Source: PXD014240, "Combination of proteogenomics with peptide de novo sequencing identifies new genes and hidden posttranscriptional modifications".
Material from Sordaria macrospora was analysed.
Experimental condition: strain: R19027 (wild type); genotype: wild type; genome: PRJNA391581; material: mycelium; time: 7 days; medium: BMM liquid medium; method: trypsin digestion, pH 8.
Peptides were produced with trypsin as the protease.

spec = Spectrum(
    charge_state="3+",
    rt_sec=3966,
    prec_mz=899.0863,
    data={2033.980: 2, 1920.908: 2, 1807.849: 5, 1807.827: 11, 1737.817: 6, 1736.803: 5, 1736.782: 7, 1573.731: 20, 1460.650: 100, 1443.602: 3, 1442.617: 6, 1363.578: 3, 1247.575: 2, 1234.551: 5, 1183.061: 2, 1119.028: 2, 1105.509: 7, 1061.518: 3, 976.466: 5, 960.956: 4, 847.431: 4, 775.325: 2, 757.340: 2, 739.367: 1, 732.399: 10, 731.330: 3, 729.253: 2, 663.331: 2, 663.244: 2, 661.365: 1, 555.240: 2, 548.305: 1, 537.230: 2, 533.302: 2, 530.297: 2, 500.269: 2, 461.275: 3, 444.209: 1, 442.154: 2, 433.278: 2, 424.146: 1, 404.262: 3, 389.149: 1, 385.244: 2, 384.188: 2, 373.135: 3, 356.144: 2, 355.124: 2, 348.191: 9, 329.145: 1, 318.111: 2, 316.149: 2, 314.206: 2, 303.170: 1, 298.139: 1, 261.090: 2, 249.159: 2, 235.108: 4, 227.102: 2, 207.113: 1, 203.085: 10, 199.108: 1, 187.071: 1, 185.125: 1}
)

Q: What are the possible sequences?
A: AMEGADSLIAYLPEEEEDAQETKR
Estimated probability: 99%

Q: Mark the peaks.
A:
int EG	187.071
int PE-CO	199.108
b2	203.085
int AY-CO	207.113
int PE	227.102
int AY	235.108
int ME	261.090
int DSL-H2O	298.139
int SLI	314.206
int DSL	316.149
int MEG	318.111
int AQE	329.145
int IAY	348.191
int PEE	356.144
int EGAD	373.135
int SLIA	385.244
b4	389.149
y3	404.262
int LIAY	461.275
y4	533.302
y5	661.365
int PEEEED	729.253
y6	732.399
b8	775.325
y7	847.431
y16²⁺	960.956
y8	976.466
y9	1105.509
y10	1234.551
y11	1363.578
y12-H2O	1442.617
y12-NH3	1443.602
y12	1460.650
y13	1573.731
y14	1736.803
y14+i	1737.817
y15	1807.827
y16	1920.908
y17	2033.980

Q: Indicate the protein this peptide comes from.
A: Oxidoreductase (SMACR_08481, A0A8S8ZJW1), residues 76 to 99.

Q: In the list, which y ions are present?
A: y3, y4, y5, y6, y7, y8, y9, y10, y11, y12, y13, y14, y15, y16 and y17.

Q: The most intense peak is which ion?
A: The ion y12 gives the peak at m/z 1460.650; it corresponds to the last 12 residues (PEEEEDAQETKR), charge 1+.